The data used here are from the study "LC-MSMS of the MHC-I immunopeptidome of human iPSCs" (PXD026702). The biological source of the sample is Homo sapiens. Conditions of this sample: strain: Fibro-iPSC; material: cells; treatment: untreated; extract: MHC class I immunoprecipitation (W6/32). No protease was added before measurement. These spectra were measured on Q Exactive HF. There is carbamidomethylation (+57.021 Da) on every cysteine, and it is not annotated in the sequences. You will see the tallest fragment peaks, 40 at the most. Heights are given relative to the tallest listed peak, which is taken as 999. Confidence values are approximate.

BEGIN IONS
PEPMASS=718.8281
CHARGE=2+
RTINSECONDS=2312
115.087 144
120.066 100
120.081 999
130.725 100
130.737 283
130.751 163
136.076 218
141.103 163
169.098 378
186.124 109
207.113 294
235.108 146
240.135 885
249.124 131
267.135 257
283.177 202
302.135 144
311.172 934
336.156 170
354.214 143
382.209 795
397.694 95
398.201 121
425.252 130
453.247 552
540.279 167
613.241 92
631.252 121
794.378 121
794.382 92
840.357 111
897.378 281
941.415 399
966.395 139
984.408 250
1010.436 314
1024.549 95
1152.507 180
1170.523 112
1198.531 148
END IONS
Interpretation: AAPAAASGPNQM(ox)SFT - 98%
Modifications: oxidation on M12
Molecular formula: C60H93N17O22S
Mass error: +1.0 ppm
Backbone bonds with an ion: 8 of 14
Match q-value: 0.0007
Species: Homo sapiens
Order not fixed by the main ion series: A1-P3, P9-S13
Ions assigned:
- a2, 115.087
- y1, 120.066
- immonium F, 120.081
- int(AP-CO), 141.103
- int(AP), 169.098
- int(SF-CO), 207.113
- int(SF), 235.108
- b3, 240.135
- y2-H2O, 249.124
- y2, 267.135
- a4, 283.177
- b4, 311.172
- y3-H2O, 336.156
- a5, 354.214
- b5, 382.209
- int(PAAAS), 398.201
- a6, 425.252
- b6, 453.247
- b7, 540.279
- y7, 840.357
- y8, 897.378
- y9-H2O, 966.395
- y9, 984.408
- b13-H2O, 1152.507
- b13, 1170.523